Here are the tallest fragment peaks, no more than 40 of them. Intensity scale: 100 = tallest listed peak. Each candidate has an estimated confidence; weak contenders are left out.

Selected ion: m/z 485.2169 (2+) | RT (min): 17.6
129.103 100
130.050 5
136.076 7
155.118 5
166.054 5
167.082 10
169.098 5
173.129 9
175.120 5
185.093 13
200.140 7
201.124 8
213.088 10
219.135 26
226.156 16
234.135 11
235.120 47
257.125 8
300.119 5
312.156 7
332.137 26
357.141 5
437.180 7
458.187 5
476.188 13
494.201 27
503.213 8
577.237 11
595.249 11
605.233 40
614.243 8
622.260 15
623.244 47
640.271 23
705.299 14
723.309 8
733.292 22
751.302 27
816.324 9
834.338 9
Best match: HPDSGEQTV (confidence 0.99)
Mods: none
Formula: C39H60N12O17
Precursor mass error: -0.7 ppm
Bonds covered: 5 of 8
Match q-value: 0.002
Assignments:
y(2): 219.135
b(2): 235.120
b(4): 437.180
b(5): 494.201
b(6): 623.244
b(7): 751.302
y(2)-H2O: 201.124
b(3)-H2O: 332.137
b(5)-H2O: 476.188
b(6)-H2O: 605.233
b(7)-H2O: 733.292
b(8)-H2O: 834.338
a(6): 595.249
a(7): 723.309
int PD-CO: 185.093
int PD: 213.088
int PDS: 300.119
int PDSG: 357.141
int PDSGEQ: 614.243

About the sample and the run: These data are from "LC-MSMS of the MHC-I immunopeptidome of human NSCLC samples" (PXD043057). Species: Homo sapiens. Sample details: material: lung tumor tissue; clinical group: non-small cell lung carcinoma; extract: MHC class I immunoprecipitation (W6/32), eluted peptides. No protease was added before measurement. Tandem mass spectra were obtained on orbitrap.